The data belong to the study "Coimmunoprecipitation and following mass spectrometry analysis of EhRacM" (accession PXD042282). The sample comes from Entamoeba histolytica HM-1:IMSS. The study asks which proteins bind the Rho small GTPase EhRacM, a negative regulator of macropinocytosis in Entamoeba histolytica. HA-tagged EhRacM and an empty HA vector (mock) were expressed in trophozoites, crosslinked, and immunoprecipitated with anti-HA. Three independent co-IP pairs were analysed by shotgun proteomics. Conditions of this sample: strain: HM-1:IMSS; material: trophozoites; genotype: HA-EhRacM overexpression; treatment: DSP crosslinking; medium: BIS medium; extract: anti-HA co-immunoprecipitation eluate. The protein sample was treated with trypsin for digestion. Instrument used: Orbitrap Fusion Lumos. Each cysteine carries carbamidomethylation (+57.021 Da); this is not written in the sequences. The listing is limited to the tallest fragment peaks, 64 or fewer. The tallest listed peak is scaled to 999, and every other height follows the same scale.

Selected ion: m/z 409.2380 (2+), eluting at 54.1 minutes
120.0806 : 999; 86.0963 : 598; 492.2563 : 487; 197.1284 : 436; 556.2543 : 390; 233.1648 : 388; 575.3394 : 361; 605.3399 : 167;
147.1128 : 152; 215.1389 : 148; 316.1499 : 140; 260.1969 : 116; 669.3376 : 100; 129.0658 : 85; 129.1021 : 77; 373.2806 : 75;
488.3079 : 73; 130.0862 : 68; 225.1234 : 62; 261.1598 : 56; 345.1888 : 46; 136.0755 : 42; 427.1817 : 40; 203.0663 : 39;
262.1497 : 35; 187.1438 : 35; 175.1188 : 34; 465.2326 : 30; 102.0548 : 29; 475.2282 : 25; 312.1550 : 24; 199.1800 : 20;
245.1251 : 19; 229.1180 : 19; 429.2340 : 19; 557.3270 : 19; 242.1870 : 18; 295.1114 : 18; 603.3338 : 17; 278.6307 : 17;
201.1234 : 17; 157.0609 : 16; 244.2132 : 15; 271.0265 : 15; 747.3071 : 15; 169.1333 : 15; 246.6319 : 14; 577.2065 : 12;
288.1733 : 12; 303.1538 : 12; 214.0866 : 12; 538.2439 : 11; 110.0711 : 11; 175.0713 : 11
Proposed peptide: EISDLLK - 0.90
PTMs: none
Molecular formula: C36H64N8O13
Monoisotopic mass: 816.4593 Da
Mass error: +2.6 ppm
Explained intensity: 36%
Precursor neutral mass: 816.461 Da
Residues the ladder does not order: E1-I2
Explained peaks: 86.0963 (imm L/I), 102.0548 (a1), 129.1021 (y1-H2O), 130.0862 (y1-NH3), 147.1128 (y1), 215.1389 (a2), 225.1234 (b2-H2O), 242.1870 (y2-H2O), 260.1969 (y2), 288.1733 (y5(2+)), 312.1550 (b3-H2O), 316.1499 (internal-ISD), 373.2806 (y3), 427.1817 (b4-H2O), 429.2340 (internal-ISDL), 488.3079 (y4), 557.3270 (y5-H2O), 575.3394 (y5)